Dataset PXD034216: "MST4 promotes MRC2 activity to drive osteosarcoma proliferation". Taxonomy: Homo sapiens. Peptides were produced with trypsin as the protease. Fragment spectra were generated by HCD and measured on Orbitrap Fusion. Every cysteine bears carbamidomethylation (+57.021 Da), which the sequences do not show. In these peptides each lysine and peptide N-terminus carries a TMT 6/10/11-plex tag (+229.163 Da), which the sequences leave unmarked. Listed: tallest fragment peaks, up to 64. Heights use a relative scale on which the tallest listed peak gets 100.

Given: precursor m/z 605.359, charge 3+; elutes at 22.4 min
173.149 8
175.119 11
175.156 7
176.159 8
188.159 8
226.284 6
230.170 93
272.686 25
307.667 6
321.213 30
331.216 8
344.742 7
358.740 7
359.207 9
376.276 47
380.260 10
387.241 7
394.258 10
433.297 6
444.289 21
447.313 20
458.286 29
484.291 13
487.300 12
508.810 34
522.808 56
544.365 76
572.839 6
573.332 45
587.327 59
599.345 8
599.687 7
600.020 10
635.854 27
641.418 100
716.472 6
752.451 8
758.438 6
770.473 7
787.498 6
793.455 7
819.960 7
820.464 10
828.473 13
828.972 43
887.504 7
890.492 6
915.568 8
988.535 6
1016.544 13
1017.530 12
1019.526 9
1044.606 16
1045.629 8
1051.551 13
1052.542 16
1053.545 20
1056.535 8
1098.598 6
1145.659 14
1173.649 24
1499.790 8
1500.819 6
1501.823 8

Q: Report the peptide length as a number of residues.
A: A total of 10 residues.

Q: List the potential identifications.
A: EKAQEEPPAK (prob. 99%)

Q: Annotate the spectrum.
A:
ion	m/z
y1	376.276
y2	447.313
y3	544.365
y3^2	272.686
y4	641.418
y4^2	321.213
y8	1098.598
b1	359.207
b2	716.472
b2^2	358.740
b3	787.498
b3^2	394.258
b4	915.568
b4^2	458.286
b5	1044.606
b5^2	522.808
b6	1173.649
b6^2	587.327
b7^2	635.854
y5-H2O	752.451
a1	331.216
a6	1145.659
precursor-NH3^3	599.687
tag ion	230.170
precursor-NH3^3 13C	600.020

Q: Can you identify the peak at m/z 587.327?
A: At m/z 587.327 the ion is b6^2, which denotes the first 6 residues (EKAQEE), charge 2+.

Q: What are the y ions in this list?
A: y1, y2, y3, y4 and y8.

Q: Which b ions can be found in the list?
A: b1, b2, b3, b4, b5, b6 and b7.